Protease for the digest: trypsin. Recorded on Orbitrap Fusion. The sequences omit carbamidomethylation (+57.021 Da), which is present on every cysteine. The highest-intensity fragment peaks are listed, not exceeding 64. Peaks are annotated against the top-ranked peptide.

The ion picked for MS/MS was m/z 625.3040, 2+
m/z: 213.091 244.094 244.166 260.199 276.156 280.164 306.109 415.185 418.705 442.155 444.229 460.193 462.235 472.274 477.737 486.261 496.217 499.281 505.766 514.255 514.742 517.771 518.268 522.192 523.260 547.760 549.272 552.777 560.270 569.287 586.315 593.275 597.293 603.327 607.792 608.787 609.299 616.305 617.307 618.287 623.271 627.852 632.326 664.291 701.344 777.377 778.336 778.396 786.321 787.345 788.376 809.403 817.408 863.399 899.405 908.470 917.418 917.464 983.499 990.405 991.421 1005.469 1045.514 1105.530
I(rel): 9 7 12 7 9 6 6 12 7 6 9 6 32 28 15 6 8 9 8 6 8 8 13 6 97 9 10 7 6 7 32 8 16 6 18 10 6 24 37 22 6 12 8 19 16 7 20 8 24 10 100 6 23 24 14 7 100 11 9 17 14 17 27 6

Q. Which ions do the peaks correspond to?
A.
260.199 → y2 +LK
472.274 → y4 +PD
586.315 → y5 +N
701.344 → y6 +D
788.376 → y7 +S
917.418 → y8 +E
1045.514 → y9 +K
523.260 → y9^2
462.235 → b4
549.272 → b5 +S
664.291 → b6 +D
778.336 → b7 +N
990.405 → b9 +PD
569.287 → y5-NH3
899.405 → y8-H2O
514.255 → y9-H2O^2
514.742 → y9-NH3^2
444.229 → b4-H2O
616.305 → precursor-H2O^2
442.155 → int. DNPD

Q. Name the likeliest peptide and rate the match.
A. GFKESDNPDLK - very high, 99%